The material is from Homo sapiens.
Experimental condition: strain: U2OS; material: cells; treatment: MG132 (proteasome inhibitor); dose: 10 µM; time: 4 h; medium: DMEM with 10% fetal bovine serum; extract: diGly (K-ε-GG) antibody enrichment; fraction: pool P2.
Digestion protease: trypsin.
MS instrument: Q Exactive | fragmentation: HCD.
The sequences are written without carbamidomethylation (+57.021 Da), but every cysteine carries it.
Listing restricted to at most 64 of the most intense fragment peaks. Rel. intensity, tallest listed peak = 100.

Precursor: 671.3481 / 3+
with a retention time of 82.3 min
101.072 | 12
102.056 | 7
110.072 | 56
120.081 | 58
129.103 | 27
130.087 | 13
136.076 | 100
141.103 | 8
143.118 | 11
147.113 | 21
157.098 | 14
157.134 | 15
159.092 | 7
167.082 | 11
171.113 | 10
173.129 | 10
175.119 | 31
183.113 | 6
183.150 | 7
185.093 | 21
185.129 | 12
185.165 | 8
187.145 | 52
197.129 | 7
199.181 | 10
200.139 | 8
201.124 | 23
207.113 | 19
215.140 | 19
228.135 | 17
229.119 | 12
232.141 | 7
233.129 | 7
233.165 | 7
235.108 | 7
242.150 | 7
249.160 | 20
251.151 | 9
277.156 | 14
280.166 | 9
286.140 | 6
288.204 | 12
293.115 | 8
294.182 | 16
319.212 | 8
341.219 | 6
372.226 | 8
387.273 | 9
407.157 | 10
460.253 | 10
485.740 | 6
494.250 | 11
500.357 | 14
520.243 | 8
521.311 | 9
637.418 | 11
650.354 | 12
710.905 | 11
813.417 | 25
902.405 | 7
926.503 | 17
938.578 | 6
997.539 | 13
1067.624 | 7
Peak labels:
m/z 147.113: y1 +K
m/z 294.182: y2 +F
m/z 521.311: y4 +NL
m/z 650.354: y5 +E
m/z 813.417: y6 +Y
m/z 926.503: y7 +L
m/z 997.539: y8 +A
m/z 185.093: b2 +PS
m/z 902.405: b7
m/z 129.103: y1-H2O
m/z 130.087: y1-NH3
m/z 277.156: y2-NH3
m/z 167.082: b2-H2O
m/z 280.166: b3-H2O
m/z 157.098: a2
m/z 407.157: YEN internal
m/z 520.243: LYEN internal
m/z 102.056: immonium E
m/z 120.081: immonium F
m/z 136.076: immonium Y
Top candidate: PSLSCK(+114.04)DLALYENLFK (90%)
PTMs: a diglycine remnant of ubiquitin on K6 | Chemical formula: C90H142N22O28S | Monoisotopic mass: 2011.0085 Da | Error: +7.0 ppm | Explained intensity: 43% | Cleavages seen: 9 of 15 | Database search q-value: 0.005 | Source protein: ATPase family gene 2 protein homolog B (AFG2B, Q9BVQ7) | Protein positions: 728-743 | Precursor neutral mass: 2011.022 Da | Order not fixed by the main ion series: P1-S2, L3-D7, N13-L14